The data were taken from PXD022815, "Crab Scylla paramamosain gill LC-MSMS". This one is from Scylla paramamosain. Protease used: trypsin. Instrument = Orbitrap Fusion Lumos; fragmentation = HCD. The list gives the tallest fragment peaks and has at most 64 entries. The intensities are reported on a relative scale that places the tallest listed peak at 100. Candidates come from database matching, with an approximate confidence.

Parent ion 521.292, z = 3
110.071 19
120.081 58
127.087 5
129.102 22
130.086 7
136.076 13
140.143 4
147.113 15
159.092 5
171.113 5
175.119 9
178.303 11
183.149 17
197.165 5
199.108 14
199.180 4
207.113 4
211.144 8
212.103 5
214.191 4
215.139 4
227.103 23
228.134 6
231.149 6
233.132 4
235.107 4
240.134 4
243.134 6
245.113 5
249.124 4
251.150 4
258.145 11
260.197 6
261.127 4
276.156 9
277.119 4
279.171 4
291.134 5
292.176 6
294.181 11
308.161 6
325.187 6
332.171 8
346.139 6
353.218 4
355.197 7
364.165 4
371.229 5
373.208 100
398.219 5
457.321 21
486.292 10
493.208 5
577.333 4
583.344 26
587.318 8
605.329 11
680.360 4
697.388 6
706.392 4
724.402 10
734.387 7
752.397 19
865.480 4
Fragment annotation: 147.11 (y1 +K), 276.16 (y2 +E), 373.21 (y3 +P), 486.29 (y4 +L), 583.34 (y5 +P), 292.18 (y5²⁺), 697.39 (y6 +N), 371.23 (b3 +KIE), 605.33 (b5 +FS), 752.40 (b6 +F), 865.48 (b7 +L), 129.10 (y1-H2O), 130.09 (y1-NH3), 258.15 (y2-H2O), 355.20 (y3-H2O), 680.36 (y6-NH3), 353.22 (b3-H2O), 587.32 (b5-H2O), 734.39 (b6-H2O), 214.19 (a2), 577.33 (a5), 724.40 (a6), 183.15 (int PL-CO), 199.11 (int PE-CO), 207.11 (int FS-CO), 211.14 (int PL), 212.10 (int NP), 215.14 (int IE-CO), 227.10 (int PE), 228.13 (int LN), 235.11 (int FS), 243.13 (int IE), 249.12 (int EF-CO), 277.12 (int EF), 325.19 (int LNP), 120.08 (immonium F)
Proposed peptide: KIEFSFLNPLPEK
Confidence: 0.99
Calculated mass: 1560.8552 Da
Share of listed intensity explained: 70%
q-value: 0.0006
Peptide ends: one end was not made by the enzyme
Order taken from the database: K1-E3, F4-S5